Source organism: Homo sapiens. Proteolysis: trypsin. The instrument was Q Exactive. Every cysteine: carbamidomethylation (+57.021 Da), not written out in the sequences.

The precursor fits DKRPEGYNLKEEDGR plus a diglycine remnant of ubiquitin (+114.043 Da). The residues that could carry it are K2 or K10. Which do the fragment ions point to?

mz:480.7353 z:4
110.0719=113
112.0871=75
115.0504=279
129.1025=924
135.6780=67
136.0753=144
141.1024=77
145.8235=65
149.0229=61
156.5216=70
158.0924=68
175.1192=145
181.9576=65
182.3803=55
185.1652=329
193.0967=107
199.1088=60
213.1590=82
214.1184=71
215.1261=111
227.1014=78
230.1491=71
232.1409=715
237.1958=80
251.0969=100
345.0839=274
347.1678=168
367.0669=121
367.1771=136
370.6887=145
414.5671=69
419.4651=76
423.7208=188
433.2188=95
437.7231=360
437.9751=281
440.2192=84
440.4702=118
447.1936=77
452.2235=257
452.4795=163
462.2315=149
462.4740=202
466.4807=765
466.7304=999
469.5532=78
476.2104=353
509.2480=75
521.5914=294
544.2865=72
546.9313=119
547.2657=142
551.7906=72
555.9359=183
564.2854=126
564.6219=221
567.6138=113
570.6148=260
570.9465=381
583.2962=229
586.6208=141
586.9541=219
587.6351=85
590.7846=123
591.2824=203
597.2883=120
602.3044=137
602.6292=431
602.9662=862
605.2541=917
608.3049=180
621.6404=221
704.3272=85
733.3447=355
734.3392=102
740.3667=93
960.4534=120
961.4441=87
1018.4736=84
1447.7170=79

Checked against y7^2 at 423.7208, y13^3 at 521.5914 and y6 at 733.3447: K2 fits, no fit for K10. The peptide is DK(+114.04)RPEGYNLKEEDGR, with the modification on K2.

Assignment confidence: secure
Matched peaks: [(112.0871, "R-NH3 immonium"), (136.0753, "Y immonium"), (158.0924, "y1-NH3"), (175.1192, "y1"), (232.1409, "y2"), (347.1678, "y3"), (367.1771, "y6^2"), (370.6887, "b5^2"), (423.7208, "y7^2"), (469.5532, "y12^3"), (476.2104, "y4"), (521.5914, "y13^3"), (590.7846, "y10^2"), (602.3044, "y14^3"), (605.2541, "y5"), (733.3447, "y6"), (740.3667, "b5"), (960.4534, "b7")]